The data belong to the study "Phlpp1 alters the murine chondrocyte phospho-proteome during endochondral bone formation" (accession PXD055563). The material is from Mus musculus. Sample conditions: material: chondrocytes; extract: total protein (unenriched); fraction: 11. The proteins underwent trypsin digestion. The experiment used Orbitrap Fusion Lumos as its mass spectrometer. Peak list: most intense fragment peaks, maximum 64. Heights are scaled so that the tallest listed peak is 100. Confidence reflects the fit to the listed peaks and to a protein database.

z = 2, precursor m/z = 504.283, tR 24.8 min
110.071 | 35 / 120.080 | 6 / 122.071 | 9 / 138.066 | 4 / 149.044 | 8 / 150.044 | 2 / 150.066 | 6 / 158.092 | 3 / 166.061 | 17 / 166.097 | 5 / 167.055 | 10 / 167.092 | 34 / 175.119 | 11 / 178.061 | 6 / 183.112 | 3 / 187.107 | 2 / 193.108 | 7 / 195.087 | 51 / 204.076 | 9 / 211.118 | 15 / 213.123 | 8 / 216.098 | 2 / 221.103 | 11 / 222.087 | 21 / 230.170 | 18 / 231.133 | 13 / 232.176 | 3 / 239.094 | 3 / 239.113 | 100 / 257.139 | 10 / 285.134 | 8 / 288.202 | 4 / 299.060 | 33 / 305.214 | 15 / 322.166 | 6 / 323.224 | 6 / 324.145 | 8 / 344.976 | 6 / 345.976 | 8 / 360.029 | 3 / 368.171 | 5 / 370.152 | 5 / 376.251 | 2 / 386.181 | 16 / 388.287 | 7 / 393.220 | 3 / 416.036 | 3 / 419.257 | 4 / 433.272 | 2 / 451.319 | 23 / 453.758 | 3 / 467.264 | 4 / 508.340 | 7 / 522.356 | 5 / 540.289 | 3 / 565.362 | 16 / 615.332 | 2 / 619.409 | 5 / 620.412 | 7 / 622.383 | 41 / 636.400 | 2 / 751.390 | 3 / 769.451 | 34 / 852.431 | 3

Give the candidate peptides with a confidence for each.
THFGGGK[+304.2071] (confidence 99%)

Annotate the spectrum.
451.32 y1 +K[+304.2071]
508.34 y2 +G
565.36 y3 +G
622.38 y4 +G
769.45 y5 +F
453.76 y6^2 +H
239.11 b2 +TH
386.18 b3 +F
221.10 b2-18
368.17 b3-18
211.12 a2
257.14 internal HF-28
285.13 internal HF
110.07 imm. H
120.08 imm. F
305.21 cleaved tag

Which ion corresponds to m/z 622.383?
Ion: y4. m/z: 622.383. Corresponds to the last 4 residues (GGGK), charge 1+.

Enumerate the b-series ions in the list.
b2 and b3.